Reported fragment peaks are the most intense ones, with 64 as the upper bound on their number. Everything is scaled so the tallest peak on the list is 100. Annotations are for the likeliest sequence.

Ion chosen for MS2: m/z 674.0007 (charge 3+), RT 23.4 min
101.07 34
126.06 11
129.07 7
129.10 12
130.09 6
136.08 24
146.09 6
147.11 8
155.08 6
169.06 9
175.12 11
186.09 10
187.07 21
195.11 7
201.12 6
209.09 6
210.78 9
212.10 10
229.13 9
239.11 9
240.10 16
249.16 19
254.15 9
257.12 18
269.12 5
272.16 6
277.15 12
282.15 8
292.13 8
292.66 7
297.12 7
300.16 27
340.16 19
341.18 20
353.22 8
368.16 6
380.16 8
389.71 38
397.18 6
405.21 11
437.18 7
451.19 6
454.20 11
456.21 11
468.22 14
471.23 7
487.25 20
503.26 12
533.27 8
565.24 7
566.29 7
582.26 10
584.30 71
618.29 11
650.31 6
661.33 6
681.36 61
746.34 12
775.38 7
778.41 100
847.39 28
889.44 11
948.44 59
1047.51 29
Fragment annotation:
147.11 y1+ +K
487.25 y5+
584.30 y6+ +P
292.66 y6++
681.36 y7+ +P
341.18 y7++
778.41 y8+ +P
389.71 y8++
277.15 b2+ +LY
405.21 b3+ +Q
533.27 b4+ +Q
661.33 b5+ +Q
775.38 b7+ +GG
129.10 y1-H2O+
130.09 y1-NH3+
566.29 y6-H2O+
889.44 y9-NH3+
249.16 a2+
155.08 int GP
169.06 int GE-H2O
186.09 int QG
187.07 int GE
195.11 int PP
212.10 int GGP
229.13 int QQ-CO
257.12 int QQ
269.12 int GGPG
292.13 int YQ
340.16 int QGGP
468.22 int PGGQQ
503.26 int PPPPGG
101.07 Q immonium
136.08 Y immonium
Proposed peptide: LYQQQGGPGGQQPPPPGGEK (firm, 99%)
Modifications: none | Molecular formula: C88H134N26O29 | Explained intensity: 63% | Backbone bonds with an ion: 10 of 19 | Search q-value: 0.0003 | Neutral mass: 2018.980 Da | Residues the ladder does not order: L1-Y2, P8-Q12, P16-E19

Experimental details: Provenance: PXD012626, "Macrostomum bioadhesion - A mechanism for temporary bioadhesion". Sample: Macrostomum lignano. The sample: strain: DV1; material: tail tissue; extract: deglycosylated. Proteins were digested with trypsin. Peptides were fragmented with HCD and the spectra were recorded on Q Exactive.